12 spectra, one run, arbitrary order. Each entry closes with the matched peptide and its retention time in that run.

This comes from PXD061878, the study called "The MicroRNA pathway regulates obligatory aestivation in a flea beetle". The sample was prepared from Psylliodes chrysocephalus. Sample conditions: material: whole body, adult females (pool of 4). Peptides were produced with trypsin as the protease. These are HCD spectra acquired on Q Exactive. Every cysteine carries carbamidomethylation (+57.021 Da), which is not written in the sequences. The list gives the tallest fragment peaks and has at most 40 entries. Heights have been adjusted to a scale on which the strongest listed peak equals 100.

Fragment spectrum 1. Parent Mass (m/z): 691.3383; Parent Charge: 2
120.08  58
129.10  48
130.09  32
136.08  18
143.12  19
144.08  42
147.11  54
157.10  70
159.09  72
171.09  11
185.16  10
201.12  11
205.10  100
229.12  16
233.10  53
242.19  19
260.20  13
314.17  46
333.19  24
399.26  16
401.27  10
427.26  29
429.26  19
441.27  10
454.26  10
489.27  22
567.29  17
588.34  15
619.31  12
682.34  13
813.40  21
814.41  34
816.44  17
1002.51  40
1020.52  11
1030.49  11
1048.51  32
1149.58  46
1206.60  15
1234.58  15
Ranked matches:
  TMFGEDLVNDLK (prob. 0.99)
Annotated peaks:
120.08  58 (imm. F)
129.10  48 (y1-H2O)
130.09  32 (y1-NH3)
136.08  18 (?)
143.12  19 (?)
144.08  42 (?)
147.11  54 (y1)
157.10  70 (?)
159.09  72 (?)
171.09  11 (?)
185.16  10 (?)
201.12  11 (internal-DL-CO)
205.10  100 (a2)
229.12  16 (internal-DL)
233.10  53 (b2)
242.19  19 (y2-H2O)
260.20  13 (y2)
314.17  46 (?)
333.19  24 (?)
399.26  16 (?)
401.27  10 (?)
427.26  29 (?)
429.26  19 (?)
441.27  10 (?)
454.26  10 (?)
489.27  22 (y4)
567.29  17 (?)
588.34  15 (y5)
619.31  12 (?)
682.34  13 (?)
813.40  21 (?)
814.41  34 (?)
816.44  17 (y7)
1002.51  40 (y9)
1020.52  11 (?)
1030.49  11 (?)
1048.51  32 (?)
1149.58  46 (y10)
1206.60  15 (?)
1234.58  15 (?)
RT: 60.9 min

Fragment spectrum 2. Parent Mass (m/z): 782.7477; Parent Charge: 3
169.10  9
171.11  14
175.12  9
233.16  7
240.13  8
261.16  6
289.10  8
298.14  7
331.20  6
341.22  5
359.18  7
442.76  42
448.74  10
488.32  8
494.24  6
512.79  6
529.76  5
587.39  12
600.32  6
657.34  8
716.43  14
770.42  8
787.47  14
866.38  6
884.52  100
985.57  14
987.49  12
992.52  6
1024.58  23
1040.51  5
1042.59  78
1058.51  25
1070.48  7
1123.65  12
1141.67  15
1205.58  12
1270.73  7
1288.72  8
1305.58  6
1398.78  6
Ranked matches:
  VAIGMGAGICGAFVGTPAEVSLIR (prob. 0.99)
Annotated peaks:
169.10  9 (internal-PA)
171.11  14 (b2)
175.12  9 (y1)
233.16  7 (?)
240.13  8 (?)
261.16  6 (?)
289.10  8 (internal-CGA)
298.14  7 (internal-PAE)
331.20  6 (?)
341.22  5 (b4)
359.18  7 (internal-IGMG)
442.76  42 (y8²⁺)
448.74  10 (?)
488.32  8 (y4)
494.24  6 (?)
512.79  6 (y10-H2O²⁺)
529.76  5 (?)
587.39  12 (y5)
600.32  6 (b7)
657.34  8 (b8)
716.43  14 (y6)
770.42  8 (b9)
787.47  14 (y7)
866.38  6 (?)
884.52  100 (y8)
985.57  14 (y9)
987.49  12 (?)
992.52  6 (?)
1024.58  23 (y10-H2O)
1040.51  5 (b12-H2O)
1042.59  78 (y10)
1058.51  25 (b12)
1070.48  7 (?)
1123.65  12 (y11-H2O)
1141.67  15 (?)
1205.58  12 (b13)
1270.73  7 (y12-H2O)
1288.72  8 (y12)
1305.58  6 (?)
1398.78  6 (y14-H2O)
RT: 76.8 min

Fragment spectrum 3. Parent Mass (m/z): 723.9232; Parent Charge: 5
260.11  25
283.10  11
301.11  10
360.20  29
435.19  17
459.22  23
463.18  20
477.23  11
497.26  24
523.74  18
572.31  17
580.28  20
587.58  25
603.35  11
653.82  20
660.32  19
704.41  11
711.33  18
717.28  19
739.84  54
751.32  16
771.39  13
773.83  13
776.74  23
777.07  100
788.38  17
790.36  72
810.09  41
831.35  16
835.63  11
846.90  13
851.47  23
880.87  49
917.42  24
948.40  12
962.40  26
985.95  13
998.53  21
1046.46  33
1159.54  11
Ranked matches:
  VCEDGSSFNHYHLVDYLTGDFLEEQYHGQR (prob. 0.99)
Annotated peaks:
260.11  25 (b2)
283.10  11 (?)
301.11  10 (?)
360.20  29 (y3)
435.19  17 (?)
459.22  23 (?)
463.18  20 (?)
477.23  11 (?)
497.26  24 (y4)
523.74  18 (y8²⁺)
572.31  17 (?)
580.28  20 (y9²⁺)
587.58  25 (b15³⁺)
603.35  11 (?)
653.82  20 (y10²⁺)
660.32  19 (y5)
704.41  11 (?)
711.33  18 (y11²⁺)
717.28  19 (b12²⁺)
739.84  54 (y12²⁺)
751.32  16 (?)
771.39  13 (?)
773.83  13 (b13²⁺)
776.74  23 (?)
777.07  100 (?)
788.38  17 (y6)
790.36  72 (y13²⁺)
810.09  41 (?)
831.35  16 (?)
835.63  11 (?)
846.90  13 (y14²⁺)
851.47  23 (?)
880.87  49 (b15²⁺)
917.42  24 (y7)
948.40  12 (?)
962.40  26 (b16²⁺)
985.95  13 (y16²⁺)
998.53  21 (?)
1046.46  33 (y8)
1159.54  11 (y9)
RT: 62.9 min

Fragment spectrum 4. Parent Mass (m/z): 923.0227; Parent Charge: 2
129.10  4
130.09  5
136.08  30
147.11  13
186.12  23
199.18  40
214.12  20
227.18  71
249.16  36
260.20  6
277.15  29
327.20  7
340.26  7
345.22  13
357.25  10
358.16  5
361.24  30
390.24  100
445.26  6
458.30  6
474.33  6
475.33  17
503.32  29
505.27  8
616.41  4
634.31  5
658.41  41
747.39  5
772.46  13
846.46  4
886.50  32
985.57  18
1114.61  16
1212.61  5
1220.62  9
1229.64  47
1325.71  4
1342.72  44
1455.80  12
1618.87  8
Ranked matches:
  LIYILDEVNNPSITIK (prob. 0.99)
Annotated peaks:
129.10  4 (y1-H2O)
130.09  5 (y1-NH3)
136.08  30 (imm. Y)
147.11  13 (y1)
186.12  23 (internal-VN-CO)
199.18  40 (a2)
214.12  20 (internal-VN)
227.18  71 (b2)
249.16  36 (internal-IY-CO)
260.20  6 (y2)
277.15  29 (internal-IY)
327.20  7 (?)
340.26  7 (?)
345.22  13 (?)
357.25  10 (?)
358.16  5 (internal-LDE)
361.24  30 (y3)
390.24  100 (b3)
445.26  6 (?)
458.30  6 (?)
474.33  6 (y4)
475.33  17 (a4)
503.32  29 (b4)
505.27  8 (internal-YILD)
616.41  4 (b5)
634.31  5 (?)
658.41  41 (y6)
747.39  5 (?)
772.46  13 (y7)
846.46  4 (?)
886.50  32 (y8)
985.57  18 (y9)
1114.61  16 (y10)
1212.61  5 (y11-NH3)
1220.62  9 (?)
1229.64  47 (y11)
1325.71  4 (y12-NH3)
1342.72  44 (y12)
1455.80  12 (y13)
1618.87  8 (y14)
RT: 72.3 min

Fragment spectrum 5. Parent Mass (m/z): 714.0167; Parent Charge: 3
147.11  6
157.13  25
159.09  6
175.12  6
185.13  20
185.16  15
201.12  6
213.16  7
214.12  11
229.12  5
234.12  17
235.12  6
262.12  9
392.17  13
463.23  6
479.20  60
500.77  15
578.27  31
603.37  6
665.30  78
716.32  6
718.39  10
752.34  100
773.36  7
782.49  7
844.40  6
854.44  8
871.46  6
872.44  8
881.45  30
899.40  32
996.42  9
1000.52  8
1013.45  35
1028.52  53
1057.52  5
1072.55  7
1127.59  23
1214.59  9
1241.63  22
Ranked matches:
  ALAPHLDYFVNFSSVSCGR (prob. 0.99)
Annotated peaks:
147.11  6 (?)
157.13  25 (a2)
159.09  6 (?)
175.12  6 (y1)
185.13  20 (b2)
185.16  15 (?)
201.12  6 (internal-LD-CO)
213.16  7 (?)
214.12  11 (internal-VN)
229.12  5 (internal-LD)
234.12  17 (internal-NF-CO)
235.12  6 (?)
262.12  9 (internal-NF)
392.17  13 (y3)
463.23  6 (internal-PHLD)
479.20  60 (y4)
500.77  15 (?)
578.27  31 (y5)
603.37  6 (?)
665.30  78 (y6)
716.32  6 (?)
718.39  10 (b7)
752.34  100 (y7)
773.36  7 (internal-PHLDYF)
782.49  7 (?)
844.40  6 (?)
854.44  8 (?)
871.46  6 (?)
872.44  8 (?)
881.45  30 (b8)
899.40  32 (y8)
996.42  9 (y9-NH3)
1000.52  8 (a9)
1013.45  35 (y9)
1028.52  53 (b9)
1057.52  5 (?)
1072.55  7 (?)
1127.59  23 (b10)
1214.59  9 (?)
1241.63  22 (b11)
RT: 60.6 min

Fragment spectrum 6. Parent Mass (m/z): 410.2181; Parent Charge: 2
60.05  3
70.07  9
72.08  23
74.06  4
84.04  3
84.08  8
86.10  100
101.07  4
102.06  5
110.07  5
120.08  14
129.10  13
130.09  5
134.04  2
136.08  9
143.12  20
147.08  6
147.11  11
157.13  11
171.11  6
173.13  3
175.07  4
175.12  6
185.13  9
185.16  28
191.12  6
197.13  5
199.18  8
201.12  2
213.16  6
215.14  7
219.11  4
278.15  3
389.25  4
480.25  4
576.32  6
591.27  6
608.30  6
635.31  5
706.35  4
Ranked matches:
  IAVEEMK (prob. 0.95)
Annotated peaks:
60.05  3 (?)
70.07  9 (?)
72.08  23 (imm. V)
74.06  4 (?)
84.04  3 (imm. E-H2O)
84.08  8 (imm. K-NH3)
86.10  100 (imm. L/I)
101.07  4 (?)
102.06  5 (imm. E)
110.07  5 (?)
120.08  14 (?)
129.10  13 (y1-H2O)
130.09  5 (y1-NH3)
134.04  2 (?)
136.08  9 (?)
143.12  20 (internal-AV-CO)
147.08  6 (?)
147.11  11 (y1)
157.13  11 (a2)
171.11  6 (internal-AV)
173.13  3 (?)
175.07  4 (?)
175.12  6 (?)
185.13  9 (b2)
185.16  28 (?)
191.12  6 (?)
197.13  5 (?)
199.18  8 (?)
201.12  2 (?)
213.16  6 (?)
215.14  7 (?)
219.11  4 (?)
278.15  3 (y2)
389.25  4 (?)
480.25  4 (?)
576.32  6 (?)
591.27  6 (?)
608.30  6 (?)
635.31  5 (y5)
706.35  4 (y6)
RT: 19.8 min

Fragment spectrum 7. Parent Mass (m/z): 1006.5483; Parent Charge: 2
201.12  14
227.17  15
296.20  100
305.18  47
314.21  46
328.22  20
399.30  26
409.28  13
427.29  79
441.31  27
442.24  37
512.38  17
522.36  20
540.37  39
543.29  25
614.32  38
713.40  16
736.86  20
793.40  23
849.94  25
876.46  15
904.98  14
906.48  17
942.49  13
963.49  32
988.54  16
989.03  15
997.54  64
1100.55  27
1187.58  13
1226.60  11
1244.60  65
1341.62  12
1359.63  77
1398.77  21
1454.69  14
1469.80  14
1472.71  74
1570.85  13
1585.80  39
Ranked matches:
  VTLLLLDGSHSYVATHTGK (prob. 0.99)
Annotated peaks:
201.12  14 (b2)
227.17  15 (internal-LL)
296.20  100 (b3-H2O)
305.18  47 (y3)
314.21  46 (b3)
328.22  20 (internal-TLL)
399.30  26 (a4)
409.28  13 (b4-H2O)
427.29  79 (b4)
441.31  27 (internal-TLLL)
442.24  37 (y4)
512.38  17 (a5)
522.36  20 (b5-H2O)
540.37  39 (b5)
543.29  25 (y5)
614.32  38 (y6)
713.40  16 (y7)
736.86  20 (y14²⁺)
793.40  23 (y15²⁺)
849.94  25 (y16²⁺)
876.46  15 (y8)
904.98  14 (b17²⁺)
906.48  17 (y17²⁺)
942.49  13 (?)
963.49  32 (y9)
988.54  16 (?)
989.03  15 (?)
997.54  64 (p-H2O²⁺)
1100.55  27 (y10)
1187.58  13 (y11)
1226.60  11 (y12-H2O)
1244.60  65 (y12)
1341.62  12 (y13-H2O)
1359.63  77 (y13)
1398.77  21 (b13)
1454.69  14 (y14-H2O)
1469.80  14 (b14)
1472.71  74 (y14)
1570.85  13 (b15)
1585.80  39 (y15)
RT: 40.2 min

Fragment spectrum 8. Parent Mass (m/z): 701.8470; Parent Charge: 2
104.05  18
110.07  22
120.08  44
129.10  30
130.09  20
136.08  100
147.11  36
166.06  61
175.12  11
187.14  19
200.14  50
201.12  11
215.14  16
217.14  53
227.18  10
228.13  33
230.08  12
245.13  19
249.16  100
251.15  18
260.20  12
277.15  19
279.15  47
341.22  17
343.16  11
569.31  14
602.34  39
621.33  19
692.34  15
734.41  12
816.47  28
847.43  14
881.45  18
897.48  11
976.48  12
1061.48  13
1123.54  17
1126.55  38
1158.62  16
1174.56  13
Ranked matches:
  YINDYITMELK (prob. 0.99)
Annotated peaks:
104.05  18 (imm. M)
110.07  22 (?)
120.08  44 (?)
129.10  30 (y1-H2O)
130.09  20 (y1-NH3)
136.08  100 (imm. Y)
147.11  36 (y1)
166.06  61 (?)
175.12  11 (?)
187.14  19 (?)
200.14  50 (?)
201.12  11 (?)
215.14  16 (?)
217.14  53 (?)
227.18  10 (?)
228.13  33 (?)
230.08  12 (?)
245.13  19 (?)
249.16  100 (a2)
251.15  18 (?)
260.20  12 (y2)
277.15  19 (b2)
279.15  47 (?)
341.22  17 (?)
343.16  11 (internal-IND)
569.31  14 (?)
602.34  39 (?)
621.33  19 (y5)
692.34  15 (?)
734.41  12 (y6)
816.47  28 (?)
847.43  14 (?)
881.45  18 (?)
897.48  11 (y7)
976.48  12 (?)
1061.48  13 (?)
1123.54  17 (?)
1126.55  38 (y9)
1158.62  16 (?)
1174.56  13 (?)
RT: 56.4 min

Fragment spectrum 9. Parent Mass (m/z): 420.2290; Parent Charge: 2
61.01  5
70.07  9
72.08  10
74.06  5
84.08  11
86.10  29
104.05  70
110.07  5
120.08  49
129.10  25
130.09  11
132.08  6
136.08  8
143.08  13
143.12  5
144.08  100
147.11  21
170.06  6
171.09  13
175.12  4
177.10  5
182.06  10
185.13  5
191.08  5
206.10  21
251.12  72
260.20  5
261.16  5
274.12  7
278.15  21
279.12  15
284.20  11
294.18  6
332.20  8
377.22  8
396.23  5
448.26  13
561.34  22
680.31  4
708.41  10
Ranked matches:
  MFLAVMK (prob. 0.99)
Annotated peaks:
61.01  5 (?)
70.07  9 (?)
72.08  10 (imm. V)
74.06  5 (?)
84.08  11 (imm. K-NH3)
86.10  29 (imm. L/I)
104.05  70 (imm. M)
110.07  5 (?)
120.08  49 (imm. F)
129.10  25 (y1-H2O)
130.09  11 (y1-NH3)
132.08  6 (?)
136.08  8 (?)
143.08  13 (?)
143.12  5 (?)
144.08  100 (?)
147.11  21 (y1)
170.06  6 (?)
171.09  13 (?)
175.12  4 (?)
177.10  5 (?)
182.06  10 (?)
185.13  5 (internal-LA)
191.08  5 (?)
206.10  21 (?)
251.12  72 (a2)
260.20  5 (?)
261.16  5 (internal-FL)
274.12  7 (?)
278.15  21 (y2)
279.12  15 (b2)
284.20  11 (internal-LAV)
294.18  6 (?)
332.20  8 (internal-FLA)
377.22  8 (y3)
396.23  5 (?)
448.26  13 (y4)
561.34  22 (y5)
680.31  4 (?)
708.41  10 (y6)
RT: 41.4 min

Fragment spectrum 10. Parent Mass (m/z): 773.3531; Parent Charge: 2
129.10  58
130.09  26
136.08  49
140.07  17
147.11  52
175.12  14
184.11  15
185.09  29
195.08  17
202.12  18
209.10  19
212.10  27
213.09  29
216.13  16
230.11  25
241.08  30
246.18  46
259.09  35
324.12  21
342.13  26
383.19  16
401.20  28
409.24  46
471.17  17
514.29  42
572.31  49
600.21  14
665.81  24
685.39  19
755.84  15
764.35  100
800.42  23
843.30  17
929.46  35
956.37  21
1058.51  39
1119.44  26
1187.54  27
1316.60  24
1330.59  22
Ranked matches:
  QTEEEEDIYYVK (prob. 0.99)
Annotated peaks:
129.10  58 (y1-H2O)
130.09  26 (y1-NH3)
136.08  49 (imm. Y)
140.07  17 (?)
147.11  52 (y1)
175.12  14 (?)
184.11  15 (?)
185.09  29 (?)
195.08  17 (?)
202.12  18 (a2)
209.10  19 (?)
212.10  27 (b2-H2O)
213.09  29 (b2-NH3)
216.13  16 (?)
230.11  25 (b2)
241.08  30 (internal-EE-H2O)
246.18  46 (y2)
259.09  35 (internal-EE)
324.12  21 (?)
342.13  26 (b3-NH3)
383.19  16 (?)
401.20  28 (?)
409.24  46 (y3)
471.17  17 (b4-NH3)
514.29  42 (?)
572.31  49 (y4)
600.21  14 (b5-NH3)
665.81  24 (?)
685.39  19 (y5)
755.84  15 (?)
764.35  100 (p-H2O²⁺)
800.42  23 (y6)
843.30  17 (b7-H2O)
929.46  35 (y7)
956.37  21 (b8-H2O)
1058.51  39 (y8)
1119.44  26 (b9-H2O)
1187.54  27 (y9)
1316.60  24 (y10)
1330.59  22 (?)
RT: 30.5 min

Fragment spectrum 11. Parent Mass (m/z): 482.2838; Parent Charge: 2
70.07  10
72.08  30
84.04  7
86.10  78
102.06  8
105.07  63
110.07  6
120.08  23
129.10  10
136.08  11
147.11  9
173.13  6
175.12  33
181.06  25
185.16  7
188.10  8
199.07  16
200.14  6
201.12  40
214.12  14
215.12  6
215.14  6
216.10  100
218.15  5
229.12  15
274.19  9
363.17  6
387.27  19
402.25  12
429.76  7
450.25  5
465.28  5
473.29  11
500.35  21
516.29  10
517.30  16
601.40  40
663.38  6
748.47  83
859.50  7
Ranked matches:
  SQFTLIVR (prob. 0.99)
Annotated peaks:
70.07  10 (?)
72.08  30 (imm. V)
84.04  7 (imm. Q-NH3)
86.10  78 (imm. L/I)
102.06  8 (?)
105.07  63 (?)
110.07  6 (?)
120.08  23 (imm. F)
129.10  10 (?)
136.08  11 (?)
147.11  9 (?)
173.13  6 (?)
175.12  33 (y1)
181.06  25 (?)
185.16  7 (?)
188.10  8 (a2)
199.07  16 (b2-NH3)
200.14  6 (?)
201.12  40 (?)
214.12  14 (?)
215.12  6 (?)
215.14  6 (?)
216.10  100 (b2)
218.15  5 (?)
229.12  15 (?)
274.19  9 (y2)
363.17  6 (b3)
387.27  19 (y3)
402.25  12 (?)
429.76  7 (y7-H2O²⁺)
450.25  5 (?)
465.28  5 (?)
473.29  11 (?)
500.35  21 (y4)
516.29  10 (?)
517.30  16 (?)
601.40  40 (y5)
663.38  6 (?)
748.47  83 (y6)
859.50  7 (y7-NH3)
RT: 38.4 min

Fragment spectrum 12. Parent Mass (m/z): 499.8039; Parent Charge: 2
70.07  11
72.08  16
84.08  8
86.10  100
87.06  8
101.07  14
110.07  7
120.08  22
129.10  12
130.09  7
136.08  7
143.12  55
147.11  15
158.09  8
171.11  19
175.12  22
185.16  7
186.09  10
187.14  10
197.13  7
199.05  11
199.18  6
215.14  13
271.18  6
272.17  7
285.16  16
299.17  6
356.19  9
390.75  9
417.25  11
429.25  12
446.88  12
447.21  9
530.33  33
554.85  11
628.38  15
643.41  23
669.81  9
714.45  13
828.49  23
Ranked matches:
  GINAILLER (prob. 0.99)
Annotated peaks:
70.07  11 (?)
72.08  16 (?)
84.08  8 (?)
86.10  100 (imm. L/I)
87.06  8 (imm. N)
101.07  14 (?)
110.07  7 (?)
120.08  22 (?)
129.10  12 (?)
130.09  7 (?)
136.08  7 (?)
143.12  55 (a2)
147.11  15 (?)
158.09  8 (y1-NH3)
171.11  19 (b2)
175.12  22 (y1)
185.16  7 (?)
186.09  10 (internal-NA)
187.14  10 (?)
197.13  7 (?)
199.05  11 (?)
199.18  6 (?)
215.14  13 (?)
271.18  6 (?)
272.17  7 (?)
285.16  16 (b3)
299.17  6 (internal-INA)
356.19  9 (b4)
390.75  9 (?)
417.25  11 (y3)
429.25  12 (?)
446.88  12 (?)
447.21  9 (?)
530.33  33 (y4)
554.85  11 (?)
628.38  15 (?)
643.41  23 (y5)
669.81  9 (?)
714.45  13 (y6)
828.49  23 (y7)
RT: 42.2 min